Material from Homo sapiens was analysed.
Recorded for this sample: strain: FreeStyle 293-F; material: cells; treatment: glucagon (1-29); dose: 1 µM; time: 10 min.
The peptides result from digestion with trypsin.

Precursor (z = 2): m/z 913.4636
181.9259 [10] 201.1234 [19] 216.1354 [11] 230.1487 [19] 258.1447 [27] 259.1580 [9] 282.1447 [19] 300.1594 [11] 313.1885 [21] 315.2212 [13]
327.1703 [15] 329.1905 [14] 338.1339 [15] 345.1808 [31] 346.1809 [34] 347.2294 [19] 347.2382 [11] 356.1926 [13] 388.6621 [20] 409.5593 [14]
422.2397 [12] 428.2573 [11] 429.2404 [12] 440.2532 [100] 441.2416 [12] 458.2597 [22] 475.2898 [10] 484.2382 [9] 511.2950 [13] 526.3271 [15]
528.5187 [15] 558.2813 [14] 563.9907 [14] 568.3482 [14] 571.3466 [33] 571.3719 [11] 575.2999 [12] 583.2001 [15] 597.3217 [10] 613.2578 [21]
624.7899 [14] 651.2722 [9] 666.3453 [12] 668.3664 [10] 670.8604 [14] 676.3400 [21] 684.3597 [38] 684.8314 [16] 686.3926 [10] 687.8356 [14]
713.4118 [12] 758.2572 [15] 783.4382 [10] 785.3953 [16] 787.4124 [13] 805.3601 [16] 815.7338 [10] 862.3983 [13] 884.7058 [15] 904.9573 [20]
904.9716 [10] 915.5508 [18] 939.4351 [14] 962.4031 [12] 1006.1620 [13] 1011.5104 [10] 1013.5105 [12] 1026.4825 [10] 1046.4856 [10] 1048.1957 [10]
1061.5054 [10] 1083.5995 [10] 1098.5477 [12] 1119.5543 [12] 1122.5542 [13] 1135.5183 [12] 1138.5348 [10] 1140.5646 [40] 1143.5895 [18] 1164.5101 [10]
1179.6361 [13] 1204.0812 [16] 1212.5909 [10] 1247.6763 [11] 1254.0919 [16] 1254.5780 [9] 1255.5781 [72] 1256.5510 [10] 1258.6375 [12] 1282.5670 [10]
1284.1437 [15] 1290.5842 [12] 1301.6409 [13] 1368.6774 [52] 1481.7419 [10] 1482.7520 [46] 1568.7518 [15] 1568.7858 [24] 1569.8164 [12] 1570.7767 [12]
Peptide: [+57.0215]-TVSLLDENNVSSYLSK
Posterior probability: 0.50
Fragment matches: y3 (347.2294) | y5 (597.3217) | y6 (684.3597) | y7 (783.4382) | y9 (1011.5104) | y10 (1140.5646) | y11 (1255.5781) | y12 (1368.6774) | y12(2+) (684.8314) | y13 (1481.7419) | y14 (1568.7858) | b2 (258.1447) | b3 (345.1808) | b4 (458.2597) | b5 (571.3466) | y2-H2O (216.1354) | y6-H2O (666.3453) | y10-H2O (1122.5542) | b3-H2O (327.1703) | b4-H2O (440.2532) | b6-H2O (668.3664) | b9-NH3 (1026.4825) | b11-NH3 (1212.5909) | a2 (230.1487) | p-NH3(2+) (904.9573) | int(SSY) (338.1339)